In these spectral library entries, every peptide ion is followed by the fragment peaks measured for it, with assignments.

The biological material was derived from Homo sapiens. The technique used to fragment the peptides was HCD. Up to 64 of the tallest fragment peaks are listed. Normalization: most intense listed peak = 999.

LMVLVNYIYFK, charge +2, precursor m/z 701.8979
```
120.0821 / 33 "F immonium"
124.1132 / 76
129.1033 / 66 "y1-H2O"
130.0879 / 44 "y1-NH3"
136.0768 / 88 "Y immonium"
147.1141 / 104 "y1"
169.1348 / 959
185.1662 / 215 "internal VL-CO"
203.1229 / 90 "internal MV-CO"
213.1614 / 190 "internal VL"
214.1201 / 100 "internal VN"
217.1385 / 980 "a2"
228.1071 / 34
231.1177 / 88 "internal MV"
245.1336 / 999 "b2"
249.1614 / 38
250.1203 / 92 "internal NY-CO"
276.1725 / 18 "y2-H2O"
277.1563 / 87 "y2-NH3"
278.1153 / 129 "internal NY"
283.1473 / 63 "internal YF-CO"
294.1833 / 186 "y2"
299.1807 / 35
311.1405 / 32 "internal YF"
312.2308 / 48 "internal VLV"
326.2463 / 16
327.2059 / 108 "internal LVN"
331.2050 / 15
344.2025 / 413 "b3"
374.1748 / 17
377.1841 / 190 "internal VNY"
391.1999 / 221 "internal NYI"
429.2932 / 33
440.2241 / 33 "y3-NH3"
443.2729 / 15 "internal MVLV"
445.2482 / 51
457.2451 / 417 "y3"
462.2756 / 92
473.2434 / 44
490.2694 / 200 "internal LVNY"
504.2860 / 37
537.2388 / 17
544.3192 / 34
554.2642 / 70 "internal NYIY"
561.3438 / 35
570.3336 / 164 "y4"
572.3182 / 16
575.3572 / 15
586.3195 / 29
589.3383 / 73
603.3544 / 53
608.3105 / 18
625.3417 / 16
636.3099 / 20
653.3375 / 44
733.3939 / 132 "y5"
766.4193 / 36
800.4082 / 19
830.4240 / 52
847.4407 / 354 "y6"
946.5085 / 426 "y7"
1059.5953 / 406 "y8"
1158.6649 / 386 "y9"
1289.7112 / 34 "y10"
```
Confidence: firm

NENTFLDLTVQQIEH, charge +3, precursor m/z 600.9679
```
101.0717 / 133 "Q immonium"
102.0560 / 203 "E immonium"
110.0720 / 400 "H immonium"
120.0815 / 999 "F immonium"
129.0665 / 90
136.0763 / 491
147.1133 / 118
156.0775 / 952 "y1"
173.1290 / 336 "internal TV-CO"
175.1202 / 198
183.1136 / 90 "internal TV-H2O"
187.1451 / 93 "internal LT-CO"
197.1294 / 138 "internal LT-H2O"
199.0724 / 101
201.1240 / 379 "internal TV"
207.1137 / 231
215.1404 / 131 "internal LT"
216.0986 / 429 "a2"
219.1498 / 94
226.0832 / 226 "b2-H2O"
228.1350 / 247 "internal VQ"
229.1186 / 240 "internal LD"
233.1661 / 117
235.1081 / 125
239.1147 / 126
240.0991 / 131
244.0937 / 445 "b2"
249.0983 / 181
249.1245 / 111 "internal TF"
257.1255 / 207 "internal QQ"
267.1096 / 375 "y2-H2O"
285.1204 / 341 "y2"
312.1564 / 161
318.6599 / 119 "y5-H2O(2+)"
325.1887 / 96
353.1818 / 152
356.1956 / 120 "internal VQQ"
363.1669 / 108 "internal NTF"
398.2047 / 297 "y3"
441.1721 / 151 "b4-H2O"
442.1612 / 109 "b4-NH3"
459.1815 / 190 "b4"
481.2425 / 119
499.2556 / 117 "internal QQIE"
501.3054 / 258
508.2529 / 113 "y4-H2O"
509.2373 / 248 "y4-NH3"
526.2653 / 200 "y4"
588.2432 / 185 "b5-H2O"
589.2341 / 143 "b5-NH3"
606.2501 / 156 "b5"
636.3130 / 279 "y5-H2O"
637.2983 / 673 "y5-NH3"
654.3236 / 417 "y5"
685.4273 / 120
702.3158 / 135 "b6-NH3"
719.3429 / 99 "b6"
723.3284 / 89
753.3926 / 425 "y6"
816.3558 / 92 "b7-H2O"
817.3428 / 94 "b7-NH3"
834.3671 / 208 "b7"
854.4439 / 242 "y7"
872.5300 / 124
```
Confidence: firm

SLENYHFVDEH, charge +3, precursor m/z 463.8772
```
102.0559 / 59 "E immonium"
110.0721 / 494 "H immonium"
116.0710 / 25
120.0815 / 121 "F immonium"
128.1076 / 58
129.1031 / 55
130.0656 / 14
130.0870 / 23
136.0763 / 450 "Y immonium"
147.1135 / 38
155.1186 / 13
156.0775 / 422 "y1"
157.1340 / 25
158.0936 / 12
159.0924 / 14
166.0624 / 13
173.1292 / 999 "a2"
175.1198 / 103
199.0728 / 25
201.1245 / 116 "b2"
207.1134 / 194
215.1397 / 34 "internal LE-CO"
221.1046 / 13
226.0829 / 71 "internal EN-H2O"
235.1086 / 170
243.1349 / 14 "internal LE"
244.0933 / 70 "internal EN"
249.0994 / 107
250.1221 / 18
267.1099 / 170 "y2-H2O"
273.1346 / 30 "internal YH-CO"
285.1176 / 94 "y2"
288.2047 / 13
301.1311 / 36 "internal YH"
378.1778 / 14
392.1772 / 75 "y6(2+)"
395.2047 / 48
400.1495 / 60 "y3"
407.1948 / 72
415.1720 / 14 "internal NYH"
494.2740 / 67
498.2135 / 51
499.2180 / 92 "y4"
500.2274 / 12
507.2681 / 30
526.2078 / 47
530.7322 / 23 "y8(2+)"
544.2161 / 31 "internal ENYH"
581.3071 / 211
586.2455 / 92 "y9-H2O(2+)"
595.2507 / 31 "y9(2+)"
595.7540 / 48
628.2735 / 36 "y5-H2O"
646.2850 / 107 "y5"
673.2765 / 33
691.2829 / 31
694.3904 / 267
716.3190 / 13
765.4343 / 99
779.3562 / 14
783.3448 / 54 "y6"
887.3716 / 36
888.3598 / 12
905.3828 / 33
```
Confidence: firm